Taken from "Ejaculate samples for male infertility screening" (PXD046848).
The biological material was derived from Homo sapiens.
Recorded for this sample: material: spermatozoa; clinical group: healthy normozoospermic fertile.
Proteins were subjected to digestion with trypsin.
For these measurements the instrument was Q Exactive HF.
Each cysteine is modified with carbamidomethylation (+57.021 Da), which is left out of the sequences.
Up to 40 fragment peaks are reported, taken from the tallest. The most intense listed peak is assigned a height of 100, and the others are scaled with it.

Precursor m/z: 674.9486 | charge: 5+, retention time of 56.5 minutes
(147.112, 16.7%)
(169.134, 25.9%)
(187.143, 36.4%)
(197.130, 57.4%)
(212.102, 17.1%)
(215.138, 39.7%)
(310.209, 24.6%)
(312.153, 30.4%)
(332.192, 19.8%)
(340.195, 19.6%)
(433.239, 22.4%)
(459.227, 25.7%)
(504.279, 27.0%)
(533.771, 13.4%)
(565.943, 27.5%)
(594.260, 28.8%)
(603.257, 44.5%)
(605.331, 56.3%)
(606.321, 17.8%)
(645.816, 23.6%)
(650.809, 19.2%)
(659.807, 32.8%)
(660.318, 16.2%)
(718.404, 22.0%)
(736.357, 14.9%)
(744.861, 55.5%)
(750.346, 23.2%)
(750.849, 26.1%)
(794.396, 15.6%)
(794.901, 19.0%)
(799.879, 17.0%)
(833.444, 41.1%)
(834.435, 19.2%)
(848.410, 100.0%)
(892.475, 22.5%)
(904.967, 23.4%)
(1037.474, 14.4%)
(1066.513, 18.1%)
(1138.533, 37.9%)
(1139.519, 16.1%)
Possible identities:
1. KDEFDNAHFTLLGVPNKPLQCLDITATGQK (fairly confident, 90%)
Mods: only the fixed ones
Molecular formula: C149H236N40O47S
Theoretical neutral mass: 3369.7027 Da
Error: +1.2 ppm
Explained intensity: 42%
Protein: Sperm microtubule inner protein 8 (SPMIP8, Q6URK8)
Protein positions: 74-103
Observed mass: 3369.707 Da
Peak annotations:
147.112 → y1
332.192 → y3
340.195 → int PNK
433.239 → y4
504.279 → y5
594.260 → b10-H2O++
603.257 → b10++
605.331 → y6
650.809 → b11-H2O++
659.807 → b11++
718.404 → y7
736.357 → b13-NH3++
744.861 → b13++
794.396 → b14++
794.901 → b14++ M+1
833.444 → y8
892.475 → y16++